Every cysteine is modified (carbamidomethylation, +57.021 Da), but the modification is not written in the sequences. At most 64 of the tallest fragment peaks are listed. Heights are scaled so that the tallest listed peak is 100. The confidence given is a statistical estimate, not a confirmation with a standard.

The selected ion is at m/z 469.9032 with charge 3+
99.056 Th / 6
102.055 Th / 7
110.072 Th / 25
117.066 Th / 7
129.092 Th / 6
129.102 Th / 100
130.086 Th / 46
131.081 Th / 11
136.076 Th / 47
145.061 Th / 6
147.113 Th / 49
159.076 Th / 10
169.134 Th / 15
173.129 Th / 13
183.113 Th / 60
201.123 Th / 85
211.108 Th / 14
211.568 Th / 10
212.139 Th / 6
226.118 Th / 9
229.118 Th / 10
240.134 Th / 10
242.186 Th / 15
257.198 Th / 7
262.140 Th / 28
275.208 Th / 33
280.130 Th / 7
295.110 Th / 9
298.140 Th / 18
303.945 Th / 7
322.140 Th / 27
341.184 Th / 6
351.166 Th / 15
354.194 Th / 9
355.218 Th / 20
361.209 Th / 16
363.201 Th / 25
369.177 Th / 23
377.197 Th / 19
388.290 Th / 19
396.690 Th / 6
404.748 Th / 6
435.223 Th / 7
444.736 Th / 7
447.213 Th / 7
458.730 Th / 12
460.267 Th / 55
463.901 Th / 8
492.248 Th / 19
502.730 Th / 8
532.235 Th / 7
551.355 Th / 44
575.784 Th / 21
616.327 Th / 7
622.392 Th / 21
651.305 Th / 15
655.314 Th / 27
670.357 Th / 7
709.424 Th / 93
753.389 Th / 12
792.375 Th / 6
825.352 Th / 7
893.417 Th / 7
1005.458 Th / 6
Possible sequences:
* GSIKETHYMVDK - very high
Error: +1.0 ppm
Bonds covered: 9 of 11
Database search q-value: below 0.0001
Protein's organism: Mus musculus
Peak assignments: 129.102 -> y1-H2O+, 147.113 -> y1+, 136.076 -> Imm-Y, 130.086 -> y1-NH3+, 262.140 -> y2+, 655.314 -> y5+, 110.072 -> Imm-H, 575.784 -> y9++, 492.248 -> y4+, 377.197 -> b7++, 361.209 -> y3+, 753.389 -> b7+, 458.730 -> b8++, 240.134 -> b3-H2O+, 502.730 -> y8-H2O++, 463.901 -> p-H2O+++, 447.213 -> y7++, 102.055 -> Imm-E, 117.066 -> a2+, 616.327 -> b6+, 893.417 -> y7+, 792.375 -> y6+, 145.061 -> b2+, 396.690 -> y6++
Probable co-eluting peptide: EVSAYIKK, 2+, precursor 469.27. Ions: 229.118 -> b2+, 275.208 -> y2+, 388.290 -> y3+, 551.355 -> y4+, 622.392 -> y5+, 709.424 -> y6+

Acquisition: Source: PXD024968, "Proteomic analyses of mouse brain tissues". Derived from Mus musculus. Digestion enzyme: trypsin. Precursors were fragmented using HCD; instrument: Q Exactive HF.